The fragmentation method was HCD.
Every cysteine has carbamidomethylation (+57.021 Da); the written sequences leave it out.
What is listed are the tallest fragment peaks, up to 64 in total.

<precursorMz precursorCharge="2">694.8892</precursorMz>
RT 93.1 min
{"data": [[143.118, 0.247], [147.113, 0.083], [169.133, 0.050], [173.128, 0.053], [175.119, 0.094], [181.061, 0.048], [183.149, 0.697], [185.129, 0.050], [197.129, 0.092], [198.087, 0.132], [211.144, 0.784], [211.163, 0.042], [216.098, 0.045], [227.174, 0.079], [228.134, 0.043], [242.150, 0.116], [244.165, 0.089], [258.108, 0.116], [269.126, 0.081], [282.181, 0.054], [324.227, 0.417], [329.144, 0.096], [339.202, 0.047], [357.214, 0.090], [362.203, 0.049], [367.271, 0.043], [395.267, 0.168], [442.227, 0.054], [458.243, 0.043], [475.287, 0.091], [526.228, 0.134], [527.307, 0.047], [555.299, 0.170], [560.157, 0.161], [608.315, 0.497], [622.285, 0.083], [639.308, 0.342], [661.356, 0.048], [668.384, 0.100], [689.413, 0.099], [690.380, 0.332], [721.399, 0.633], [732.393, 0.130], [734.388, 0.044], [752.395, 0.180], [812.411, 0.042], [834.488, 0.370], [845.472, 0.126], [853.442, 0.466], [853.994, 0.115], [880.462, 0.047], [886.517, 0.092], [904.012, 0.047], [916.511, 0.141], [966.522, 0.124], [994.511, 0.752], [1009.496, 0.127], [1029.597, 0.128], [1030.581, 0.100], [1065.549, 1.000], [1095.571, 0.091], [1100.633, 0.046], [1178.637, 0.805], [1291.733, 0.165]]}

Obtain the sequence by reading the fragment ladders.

The precursor sits at m/z 694.8892 with charge 2+, so the neutral mass is 1387.764 Da.

From the C-terminus, the y series, with water plus one proton (19.018) as its origin:
y1 175.119: +156.101 = R
y? 608.315: +433.196 = an open gap
y? 721.399: +113.084 = L/I
y? 834.488: +113.089 = L/I
y? 994.511: +160.023 = C(+57.02)
y? 1065.549: +71.038 = A
y? 1178.637: +113.088 = L/I
y? 1291.733: +113.096 = L/I
How far from the last y ion to MH+? 97.04 = P

Beginning at a proton (1.007), read the b ions from the N-terminus:
b2 211.144: +210.137 = maybe L/I + P; order not shown
b3 324.227: +113.083 = L/I
b4 395.267: +71.040 = A
b5 555.299: +160.032 = C(+57.02)
b6 668.384: +113.085 = L/I

Combined: PLLACLL(433.196 Da)R. These steps give only the mass of each gap. Mass does not tell L from I, so L stands for either.

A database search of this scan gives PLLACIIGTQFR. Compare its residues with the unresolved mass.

Gap 433.196 -> GTQF (433.196)
The whole peptide comes to 1387.765 Da, against 1387.764 measured.

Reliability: 0.99
Peak labels:
175.119: y1
183.149: a2
185.129: int. LA
211.144: b2
227.174: int. LL
324.227: b3
367.271: a4
395.267: b4
458.243: int. LLAC
555.299: b5
608.315: y5
668.384: b6
721.399: y6
834.488: y7
994.511: y8
1065.549: y9
1178.637: y10
1291.733: y11